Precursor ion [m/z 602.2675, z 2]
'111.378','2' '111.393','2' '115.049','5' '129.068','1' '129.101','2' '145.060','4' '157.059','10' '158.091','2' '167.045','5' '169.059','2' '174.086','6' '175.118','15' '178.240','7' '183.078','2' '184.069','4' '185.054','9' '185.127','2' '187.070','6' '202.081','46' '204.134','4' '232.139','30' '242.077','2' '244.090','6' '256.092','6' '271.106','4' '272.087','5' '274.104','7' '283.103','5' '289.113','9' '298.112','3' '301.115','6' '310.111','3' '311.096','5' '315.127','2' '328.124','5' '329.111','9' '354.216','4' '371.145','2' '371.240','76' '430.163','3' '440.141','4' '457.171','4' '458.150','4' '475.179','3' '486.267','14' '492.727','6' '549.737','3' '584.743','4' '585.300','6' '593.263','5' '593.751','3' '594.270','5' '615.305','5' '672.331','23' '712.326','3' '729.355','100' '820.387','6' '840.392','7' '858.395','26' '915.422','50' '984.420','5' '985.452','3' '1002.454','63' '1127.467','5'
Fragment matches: internal GG = 115.049; internal SG = 145.060; y1-NH3 = 158.091; internal GE-H2O = 169.059; a2 = 174.086; y1 = 175.118; b2-H2O = 184.069; b2-NH3 = 185.054; internal GE = 187.070; b2 = 202.081; internal GEG = 244.090; internal SGE-H2O = 256.092; b3-H2O = 271.106; b3-NH3 = 272.087; internal SGE = 274.104; b3 = 289.113; internal GEGG = 301.115; b4-H2O = 328.124; b4-NH3 = 329.111; y3-NH3 = 354.216; y3 = 371.240; b5-H2O = 457.171; b5-NH3 = 458.150; b5 = 475.179; y4 = 486.267; y10-H2O^2 = 492.727; y11-H2O^2 = 549.737; precursor-H2O^2 = 593.263; precursor-NH3^2 = 593.751; y5 = 615.305; y6 = 672.331; y7-NH3 = 712.326; y7 = 729.355; y8-H2O = 840.392; y8 = 858.395; y9 = 915.422; y10-H2O = 984.420; y10 = 1002.454
Top hit: SNSGEGGEDPVR
Est. probability: 0.99
Mods: none
Elemental formula: C46H74N16O22
Calculated mass: 1202.5164 Da
Mass error: +3.4 ppm
Bonds covered: 9 of 11
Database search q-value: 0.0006
Precursor neutral mass: 1202.520 Da
Order taken from the database: S1-N2, P10-V11

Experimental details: Organism(s): Pyropia haitanensis. Freeze-dried thalli lysed in SDT buffer, acetone-precipitated, trypsin-digested, desalted; peptides fractionated and analysed by nano-LC (Easy-nLC 1200, PepMap C18) MS/MS on an Orbitrap Fusion Lumos; label-free quantification. Sample details: material: thalli; treatment: hydrated (control). The enzyme used for digestion was trypsin. Tandem mass spectra were obtained on Orbitrap Fusion Lumos by means of HCD fragmentation.